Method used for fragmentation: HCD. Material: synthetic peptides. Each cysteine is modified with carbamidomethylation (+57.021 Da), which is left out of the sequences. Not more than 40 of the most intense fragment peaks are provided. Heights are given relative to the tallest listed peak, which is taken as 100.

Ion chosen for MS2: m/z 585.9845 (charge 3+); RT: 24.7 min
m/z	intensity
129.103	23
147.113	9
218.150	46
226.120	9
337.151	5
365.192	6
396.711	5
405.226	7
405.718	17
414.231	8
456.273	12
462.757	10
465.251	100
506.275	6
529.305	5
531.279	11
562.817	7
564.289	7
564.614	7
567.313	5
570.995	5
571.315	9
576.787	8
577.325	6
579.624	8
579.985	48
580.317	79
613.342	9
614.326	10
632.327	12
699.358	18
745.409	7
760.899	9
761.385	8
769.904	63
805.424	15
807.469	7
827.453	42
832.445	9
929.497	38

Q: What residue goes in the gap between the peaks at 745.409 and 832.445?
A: The gap equals 87.036 and corresponds to serine (S), which has a residue mass of 87.032.

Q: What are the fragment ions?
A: y9 2+ 465.251; precursor-H2O 3+ M+1 580.317; b13 2+ 769.904; precursor-H2O 3+ 579.985; y2 218.150; b6 827.453; y9 929.497; y1-H2O 129.103; b5 699.358; b6-NH3 2+ 405.718; b14 2+ 805.424; b3 456.273; y6 632.327; y5 531.279; b7 2+ 462.757; y1 147.113; b13-H2O 2+ 760.899; y8 832.445; b10 2+ 613.342; b13-NH3 2+ 761.385; b6 2+ 414.231; b6-H2O 2+ 405.226; b9 2+ 562.817; y7 745.409; b8 2+ 506.275; y10 2+ 529.305

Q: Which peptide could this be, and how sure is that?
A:
* RWLENKPSITPSEAK (99%)

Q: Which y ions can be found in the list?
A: y1, y2, y5, y6, y7, y8, y9 and y10.

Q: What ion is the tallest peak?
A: m/z 465.251, ion y9 2+, the last 9 residues (PSITPSEAK), charge 2+.

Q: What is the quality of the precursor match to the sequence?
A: The error is +0.1 ppm, given a calculated m/z of 585.9845.

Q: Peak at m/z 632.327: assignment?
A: For m/z 632.327, the assignment is y6: the last 6 residues (TPSEAK), charge 1+.